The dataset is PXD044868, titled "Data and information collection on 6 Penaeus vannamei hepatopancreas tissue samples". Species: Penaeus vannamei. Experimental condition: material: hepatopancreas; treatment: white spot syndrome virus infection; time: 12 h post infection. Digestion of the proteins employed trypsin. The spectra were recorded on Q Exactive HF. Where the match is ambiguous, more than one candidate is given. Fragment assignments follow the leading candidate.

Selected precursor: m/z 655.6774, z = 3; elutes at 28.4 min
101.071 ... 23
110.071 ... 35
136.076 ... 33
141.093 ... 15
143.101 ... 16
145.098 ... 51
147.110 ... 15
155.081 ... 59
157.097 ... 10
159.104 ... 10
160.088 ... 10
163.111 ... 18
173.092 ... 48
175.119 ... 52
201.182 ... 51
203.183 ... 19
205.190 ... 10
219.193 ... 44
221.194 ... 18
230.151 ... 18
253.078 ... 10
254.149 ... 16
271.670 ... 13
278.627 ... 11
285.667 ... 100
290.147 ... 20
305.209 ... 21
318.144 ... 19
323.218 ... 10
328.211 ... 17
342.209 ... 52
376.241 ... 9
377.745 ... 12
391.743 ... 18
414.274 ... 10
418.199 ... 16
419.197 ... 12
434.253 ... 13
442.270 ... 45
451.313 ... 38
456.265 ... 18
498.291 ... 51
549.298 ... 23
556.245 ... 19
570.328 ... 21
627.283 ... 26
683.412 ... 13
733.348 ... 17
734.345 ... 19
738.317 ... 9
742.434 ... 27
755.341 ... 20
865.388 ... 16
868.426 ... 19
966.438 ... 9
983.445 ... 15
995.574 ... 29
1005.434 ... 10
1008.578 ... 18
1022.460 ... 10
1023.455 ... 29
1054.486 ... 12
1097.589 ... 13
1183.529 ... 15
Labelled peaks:
mz,ion
175.119,y1+ +R
290.147,y2+ +D
556.245,y4+ +HE
278.627,y4++
627.283,y5+ +A
755.341,y6+ +Q
868.426,y7+ +I
983.445,y8+ +D
1054.486,y9+ +A
1183.529,y10+ +E
442.270,b1+ +[iTRAQ8plex]-H
570.328,b2+ +Q
285.667,b2++
683.412,b3+ +L
342.209,b3++
391.743,b4++ +V
456.265,b5++ +E
1097.589,b7+ +AD
549.298,b7++
738.317,y6-NH3+
966.438,y8-NH3+
414.274,a1+
101.071,immonium Q
110.071,immonium H
305.209,intact tag
Interpretation: [iTRAQ8plex]-HQLVEADIQAHEDR, 0.99
Chemical formula: C76[13C]7H133N26[15N]O28 | Calculated mass: 1964.0019 Da | Share of listed intensity explained: 42% | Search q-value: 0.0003 | Protein: Spectrin alpha chain (C7M84_018870, A0A3R7LUE4) | Residues: 1648-1661 | Residues the ladder does not order: H11-E12